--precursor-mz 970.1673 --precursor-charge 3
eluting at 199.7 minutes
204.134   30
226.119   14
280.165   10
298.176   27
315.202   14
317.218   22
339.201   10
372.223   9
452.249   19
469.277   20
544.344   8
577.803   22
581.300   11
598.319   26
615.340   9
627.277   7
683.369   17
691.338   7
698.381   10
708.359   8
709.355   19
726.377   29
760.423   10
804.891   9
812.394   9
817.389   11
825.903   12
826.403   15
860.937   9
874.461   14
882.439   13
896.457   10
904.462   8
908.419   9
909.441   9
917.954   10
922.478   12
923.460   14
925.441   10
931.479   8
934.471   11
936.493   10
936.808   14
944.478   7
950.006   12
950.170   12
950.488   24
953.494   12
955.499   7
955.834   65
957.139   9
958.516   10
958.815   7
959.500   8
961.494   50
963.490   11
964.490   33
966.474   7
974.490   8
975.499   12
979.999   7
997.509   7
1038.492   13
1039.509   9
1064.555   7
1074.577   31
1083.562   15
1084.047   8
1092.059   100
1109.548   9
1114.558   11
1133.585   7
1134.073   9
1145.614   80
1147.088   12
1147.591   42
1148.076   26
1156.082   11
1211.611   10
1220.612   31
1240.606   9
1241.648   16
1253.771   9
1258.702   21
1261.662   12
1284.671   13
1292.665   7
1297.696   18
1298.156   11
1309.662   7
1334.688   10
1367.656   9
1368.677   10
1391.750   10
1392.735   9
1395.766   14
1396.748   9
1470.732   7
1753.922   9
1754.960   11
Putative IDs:
- [Carbamyl]-TPVKEQPQLTSTC[Carbamidomethyl]HIAISNSENLLGK	99%
Modified residues: carbamylation on the N-terminus and carbamidomethylation on C13
Formula: C123H206N36O43S
Mass error: +1.4 ppm
Bond coverage: 13 of 25
Protein match: Proliferation marker protein Ki-67 (MKI67, P46013)
Organism: Homo sapiens
Precursor neutral mass: 2907.480 Da
Explained peaks:
* 204.134 = y2
* 226.119 = int QP
* 317.218 = y3
* 339.201 = int PQL
* 452.249 = b4-NH3
* 469.277 = b4
* 544.344 = y5
* 598.319 = b5
* 698.381 = y13++
* 709.355 = b6-NH3
* 726.377 = b6
* 760.423 = y7
* 817.389 = b14-NH3++
* 825.903 = b14++
* 826.403 = b14++ isotope
* 874.461 = y8
* 882.439 = b15++
* 909.441 = b16-NH3++
* 917.954 = b16++
* 934.471 = b8-NH3
* 961.494 = y9
* 964.490 = parent-NH3+++
* 1074.577 = y10
* 1092.059 = y20++
* 1109.548 = b20-H2O++
* 1145.614 = y11
* 1147.088 = y21-H2O++
* 1156.082 = y21++
* 1211.611 = y22-H2O++
* 1220.612 = y22++
* 1258.702 = y12
* 1395.766 = y13

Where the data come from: The biological source of the sample is Homo sapiens. Sample details: strain: LoVo. Enzymatic digestion was performed using trypsin. The fragments were produced by HCD.